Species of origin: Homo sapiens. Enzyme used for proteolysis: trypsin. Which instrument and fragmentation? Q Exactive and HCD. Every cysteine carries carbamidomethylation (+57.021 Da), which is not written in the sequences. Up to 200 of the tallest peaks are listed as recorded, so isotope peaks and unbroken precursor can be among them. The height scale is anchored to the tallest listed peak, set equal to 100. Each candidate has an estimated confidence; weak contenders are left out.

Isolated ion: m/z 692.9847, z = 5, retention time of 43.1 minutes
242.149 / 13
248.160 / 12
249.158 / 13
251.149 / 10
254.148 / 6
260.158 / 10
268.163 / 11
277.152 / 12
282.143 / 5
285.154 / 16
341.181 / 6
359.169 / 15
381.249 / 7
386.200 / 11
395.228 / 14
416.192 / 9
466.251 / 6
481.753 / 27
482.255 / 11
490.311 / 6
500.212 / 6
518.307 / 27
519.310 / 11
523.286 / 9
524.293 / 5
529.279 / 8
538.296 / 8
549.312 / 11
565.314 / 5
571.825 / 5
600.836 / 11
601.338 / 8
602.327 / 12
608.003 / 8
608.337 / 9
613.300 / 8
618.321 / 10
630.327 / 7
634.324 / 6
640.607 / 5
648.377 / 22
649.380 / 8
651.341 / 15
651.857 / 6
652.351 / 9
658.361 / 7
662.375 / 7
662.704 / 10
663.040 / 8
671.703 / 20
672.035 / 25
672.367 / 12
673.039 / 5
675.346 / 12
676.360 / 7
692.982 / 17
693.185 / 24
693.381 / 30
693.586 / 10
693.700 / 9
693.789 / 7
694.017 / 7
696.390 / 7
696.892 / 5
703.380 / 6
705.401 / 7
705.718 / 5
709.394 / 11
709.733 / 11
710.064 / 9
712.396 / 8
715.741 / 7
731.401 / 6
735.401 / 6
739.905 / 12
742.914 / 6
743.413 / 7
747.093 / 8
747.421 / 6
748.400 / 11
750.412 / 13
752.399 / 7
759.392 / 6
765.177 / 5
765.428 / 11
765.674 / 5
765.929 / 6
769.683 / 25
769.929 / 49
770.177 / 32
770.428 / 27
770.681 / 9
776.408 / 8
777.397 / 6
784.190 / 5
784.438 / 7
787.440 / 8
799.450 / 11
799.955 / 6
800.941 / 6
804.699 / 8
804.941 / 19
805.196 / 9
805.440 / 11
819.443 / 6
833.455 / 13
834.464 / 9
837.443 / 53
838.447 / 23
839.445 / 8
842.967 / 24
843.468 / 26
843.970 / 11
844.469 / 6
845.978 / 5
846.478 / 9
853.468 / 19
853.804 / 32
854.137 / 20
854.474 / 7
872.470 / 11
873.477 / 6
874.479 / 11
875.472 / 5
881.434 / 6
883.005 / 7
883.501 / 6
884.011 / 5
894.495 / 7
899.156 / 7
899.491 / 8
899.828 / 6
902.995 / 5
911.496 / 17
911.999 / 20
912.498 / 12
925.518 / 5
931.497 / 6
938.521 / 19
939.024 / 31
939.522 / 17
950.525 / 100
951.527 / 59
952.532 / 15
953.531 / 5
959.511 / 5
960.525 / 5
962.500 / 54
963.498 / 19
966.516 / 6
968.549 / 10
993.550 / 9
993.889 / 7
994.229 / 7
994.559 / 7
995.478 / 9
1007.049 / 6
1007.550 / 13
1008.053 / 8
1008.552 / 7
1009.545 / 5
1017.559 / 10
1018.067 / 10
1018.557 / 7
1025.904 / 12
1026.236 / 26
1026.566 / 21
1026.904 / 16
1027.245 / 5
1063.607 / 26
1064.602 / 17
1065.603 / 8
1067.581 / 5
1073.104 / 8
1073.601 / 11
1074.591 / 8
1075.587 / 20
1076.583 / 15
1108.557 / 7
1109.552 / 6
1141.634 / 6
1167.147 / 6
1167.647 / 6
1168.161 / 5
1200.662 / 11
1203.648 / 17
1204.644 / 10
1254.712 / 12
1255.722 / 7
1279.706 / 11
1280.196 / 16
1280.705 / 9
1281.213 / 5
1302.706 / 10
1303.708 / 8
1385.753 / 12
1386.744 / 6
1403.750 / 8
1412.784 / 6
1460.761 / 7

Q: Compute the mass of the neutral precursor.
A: 3459.887 Da. Working: subtract the proton mass 1.00728 from the m/z, then multiply by 5.

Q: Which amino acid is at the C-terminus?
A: Lysine (K)

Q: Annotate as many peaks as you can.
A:
| m/z | ion |
|---|---|
| 248.160 | y2 +TK |
| 395.228 | y3 +F |
| 523.286 | y4 +Q |
| 651.341 | y5 +Q |
| 750.412 | y6 +V |
| 837.443 | y7 +S |
| 950.525 | y8 +L |
| 1063.607 | y9 +I |
| 1200.662 | y10 +H |
| 600.836 | y10^2+ |
| 1385.753 | y12 +GQ |
| 742.914 | y13^2+ +V |
| 799.450 | y14^2+ +L |
| 842.967 | y15^2+ +S |
| 911.496 | y16^2+ +H |
| 608.003 | y16^3+ |
| 1073.104 | y19^2+ +PLL |
| 715.741 | y19^3+ |
| 1167.147 | y21^2+ +TS |
| 1279.706 | y23^2+ +PQ |
| 853.468 | y23^3+ |
| 899.156 | y24^3+ +H |
| 993.550 | y27^3+ +GLL |
| 1025.904 | y28^3+ +P |
| 285.154 | b3 +NLG |
| 386.200 | b4 +T |
| 692.982 | precursor^5+ |
| 268.163 | int. PGL |
| 381.249 | int. PGLL |
| 518.307 | int. PGLLH |
| 519.310 | int. PGLLH isotope |
| 524.293 | y4 isotope |
| 601.338 | y10^2+ isotope |
| 608.337 | y16^3+ isotope |
| 693.185 | precursor^5+ isotope |
| 693.381 | precursor^5+ 2nd isotope |
| 693.586 | precursor^5+ 3rd isotope |
| 743.413 | y13^2+ isotope |
| 799.955 | y14^2+ isotope |
| 838.447 | y7 isotope |
| 839.445 | y7 2nd isotope |
| 843.468 | y15^2+ isotope |
| 843.970 | y15^2+ 2nd isotope |
| 844.469 | y15^2+ 3rd isotope |
| 853.804 | y23^3+ isotope |
| 854.137 | y23^3+ 2nd isotope |
| 854.474 | y23^3+ 3rd isotope |
| 899.491 | y24^3+ isotope |
| 899.828 | y24^3+ 2nd isotope |
| 911.999 | y16^2+ isotope |
| 912.498 | y16^2+ 2nd isotope |
| 951.527 | y8 isotope |
| 952.532 | y8 2nd isotope |
| 953.531 | y8 3rd isotope |
| 993.889 | y27^3+ isotope |
| 994.229 | y27^3+ 2nd isotope |
| 994.559 | y27^3+ 3rd isotope |
| 1026.236 | y28^3+ isotope |
| 1026.566 | y28^3+ 2nd isotope |
| 1026.904 | y28^3+ 3rd isotope |
| 1064.602 | y9 isotope |
| 1065.603 | y9 2nd isotope |
| 1073.601 | y19^2+ isotope |
| 1167.647 | y21^2+ isotope |

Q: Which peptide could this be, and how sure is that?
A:
1. NLGTPGLLHPQTSPLLHSLVGQHILSVQQFTK [99%]

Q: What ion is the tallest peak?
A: Ion y8 is the peak at m/z 950.525: the last 8 residues (LSVQQFTK), charge 1+.

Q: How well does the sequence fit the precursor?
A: Theoretical m/z = 692.9871, thus error = -3.4 ppm.

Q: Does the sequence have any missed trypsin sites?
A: Count: 0.

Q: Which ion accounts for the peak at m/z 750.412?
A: At m/z 750.412: y6, corresponding to the last 6 residues (VQQFTK), charge 1+.